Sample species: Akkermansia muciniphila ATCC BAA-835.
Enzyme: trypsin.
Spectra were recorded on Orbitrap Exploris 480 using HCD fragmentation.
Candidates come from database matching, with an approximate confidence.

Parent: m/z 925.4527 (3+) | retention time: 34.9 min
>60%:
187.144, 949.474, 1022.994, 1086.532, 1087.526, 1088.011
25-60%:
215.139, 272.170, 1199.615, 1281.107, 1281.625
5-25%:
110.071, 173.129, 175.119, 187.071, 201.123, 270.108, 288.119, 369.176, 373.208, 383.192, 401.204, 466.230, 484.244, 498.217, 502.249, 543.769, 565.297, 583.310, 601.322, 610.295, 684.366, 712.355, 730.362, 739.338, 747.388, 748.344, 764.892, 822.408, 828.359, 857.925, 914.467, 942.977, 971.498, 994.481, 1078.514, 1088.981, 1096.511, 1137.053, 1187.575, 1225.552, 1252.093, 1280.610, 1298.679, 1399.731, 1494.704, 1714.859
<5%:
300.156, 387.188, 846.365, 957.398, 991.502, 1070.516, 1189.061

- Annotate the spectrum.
  * 949.474 = y8
* 187.144 = a2
* 1086.532 = y9
* 1022.994 = y19 2+
* 1281.107 = y24 2+ isotope
* 215.139 = b2
* 1199.615 = y10
* 1187.575 = y22 2+
* 1137.053 = y21 2+
* 857.925 = y15 2+
* 1280.610 = y24 2+
* 942.977 = y17 2+
* 583.310 = b6-H2O
* 288.119 = int. GET
* 1078.514 = y20-H2O 2+
* 401.204 = b4
* 484.244 = b5-H2O
* 994.481 = y18 2+
* 270.108 = int. GET-H2O
* 610.295 = y5
* 187.071 = int. GE
* 764.892 = y13 2+
* 822.408 = y14 2+
* 1298.679 = y11
* 914.467 = y16 2+
* 466.230 = y8-H2O 2+
* 1252.093 = y23 2+
* 383.192 = b4-H2O
* 502.249 = b5
* 712.355 = b7-H2O
* 1399.731 = y12
* 373.208 = a4
* 110.071 = immonium H
* 601.322 = b6
* 543.769 = y9 2+
* 175.119 = y1
* 730.362 = b7
* 201.123 = int. TV
* 739.338 = y6
* 1714.859 = y15
* 173.129 = int. TV-CO
* 387.188 = int. GETV
* 300.156 = int. LGE

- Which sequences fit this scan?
  TLGETVEGCGIADETVIHPLENAYSR
Reliability: 0.99

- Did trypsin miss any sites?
  No, none.

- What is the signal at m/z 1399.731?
  m/z 1399.731 is identified as y12, representing the last 12 residues (TVIHPLENAYSR), charge 1+.

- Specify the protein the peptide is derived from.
  Dihydroxy-acid dehydratase (ilvD, B2UR52), residues 347 to 372.

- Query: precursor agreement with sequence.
  The deviation from the calculated m/z of 925.4482 is +4.8 ppm.